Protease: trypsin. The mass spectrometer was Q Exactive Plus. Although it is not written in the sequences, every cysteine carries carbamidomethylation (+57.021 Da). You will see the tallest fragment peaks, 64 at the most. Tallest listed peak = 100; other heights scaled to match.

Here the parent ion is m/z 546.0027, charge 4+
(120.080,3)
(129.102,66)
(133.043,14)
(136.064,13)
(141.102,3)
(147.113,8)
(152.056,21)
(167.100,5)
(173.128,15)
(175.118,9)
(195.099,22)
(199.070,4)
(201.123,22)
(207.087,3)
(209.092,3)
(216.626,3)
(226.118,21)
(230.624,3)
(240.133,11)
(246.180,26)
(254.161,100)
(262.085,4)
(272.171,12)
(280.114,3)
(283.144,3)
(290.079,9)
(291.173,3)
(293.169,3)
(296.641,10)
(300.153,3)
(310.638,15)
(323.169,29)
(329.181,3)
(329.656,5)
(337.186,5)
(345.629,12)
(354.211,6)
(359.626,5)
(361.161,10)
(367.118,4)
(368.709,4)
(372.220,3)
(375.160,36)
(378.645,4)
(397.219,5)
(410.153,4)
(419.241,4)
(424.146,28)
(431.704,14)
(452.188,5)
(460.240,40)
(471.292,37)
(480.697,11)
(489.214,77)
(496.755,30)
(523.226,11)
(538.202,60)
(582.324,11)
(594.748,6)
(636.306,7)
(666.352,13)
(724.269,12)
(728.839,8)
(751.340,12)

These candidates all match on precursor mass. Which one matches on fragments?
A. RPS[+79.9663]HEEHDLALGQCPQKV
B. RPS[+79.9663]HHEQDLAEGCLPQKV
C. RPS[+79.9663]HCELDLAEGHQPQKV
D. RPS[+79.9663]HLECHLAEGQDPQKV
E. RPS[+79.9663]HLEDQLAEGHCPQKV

C fits best. Totals of matched b and y ions: 3 for A, 3 for B, 10 for C, 4 for D and 3 for E.

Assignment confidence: confident
Ions assigned: immonium C(cam) 133.04; internal QP 226.12; b4-H3PO4²⁺ 230.62; y2 246.18; b2 254.16; internal CE-CO 262.09; internal CE 290.08; internal DLA 300.15; b5-H3PO4²⁺ 310.64; internal PQK 354.21; b5²⁺ 359.63; y6²⁺ 368.71; b6-H3PO4²⁺ 375.16; y7²⁺ 397.22; b6²⁺ 424.15; b7-H3PO4²⁺ 431.70; internal EGHQ 452.19; b4-H3PO4 460.24; y4 471.29; b7²⁺ 480.70; b8-H3PO4²⁺ 489.21; b8²⁺ 538.20; y5-NH3 582.32; b9²⁺ 594.75